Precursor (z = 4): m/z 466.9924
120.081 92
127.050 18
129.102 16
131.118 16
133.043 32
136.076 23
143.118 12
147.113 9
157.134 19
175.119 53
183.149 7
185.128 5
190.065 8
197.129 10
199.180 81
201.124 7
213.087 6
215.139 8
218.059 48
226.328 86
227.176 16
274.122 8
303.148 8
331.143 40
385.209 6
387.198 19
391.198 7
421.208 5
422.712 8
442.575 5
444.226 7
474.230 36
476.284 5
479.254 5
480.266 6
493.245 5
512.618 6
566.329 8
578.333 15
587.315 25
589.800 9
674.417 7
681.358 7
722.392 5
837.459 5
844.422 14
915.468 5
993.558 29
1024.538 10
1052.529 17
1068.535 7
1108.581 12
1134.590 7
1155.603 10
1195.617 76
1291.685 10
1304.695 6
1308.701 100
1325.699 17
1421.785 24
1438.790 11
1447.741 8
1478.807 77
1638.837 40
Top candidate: FKDIFQEIYDKQYK
Reliability: highly likely, 90%
Modifications: none
Chemical formula: C89H129N19O25
Matched intensity: 15%
Peak labels: [(120.081, "imm F"), (129.102, "y1-H2O"), (136.076, "imm Y"), (147.113, "y1"), (391.198, "b3"), (421.208, "y3-NH3"), (422.712, "y6²⁺"), (479.254, "y7²⁺"), (566.329, "y4"), (681.358, "y5"), (844.422, "y6"), (1068.535, "y8-H2O")]
Likely interfering peptide: LLC(cam)GLLSDRLHISPDR, charge 4, m/z 467.01; its peaks: y1 175.119, b2 227.176, y3 387.198, b4 444.226, y4 474.230, y5 587.315, y7 837.459, y8 993.558, y9 1108.581, y10 1195.617, y11 1308.701, y12 1421.785, b13 1478.807, y14 1638.837

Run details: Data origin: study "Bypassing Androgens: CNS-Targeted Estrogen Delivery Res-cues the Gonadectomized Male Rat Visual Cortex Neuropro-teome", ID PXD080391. Source species: Rattus norvegicus. The study asks how androgen deprivation by orchiectomy changes the visual cortex proteome of male Brown Norway rats. It also tests whether brain-targeted estradiol delivery from DHED prodrug eye drops reverses these changes. The discovery comparison is intact (naive) versus orchiectomized rats, n=5 each; a second set compares orchiectomized rats given DHED or vehicle eye drops for 21 days. Enzymatic digestion was performed using trypsin. Measured on Orbitrap Exploris 480.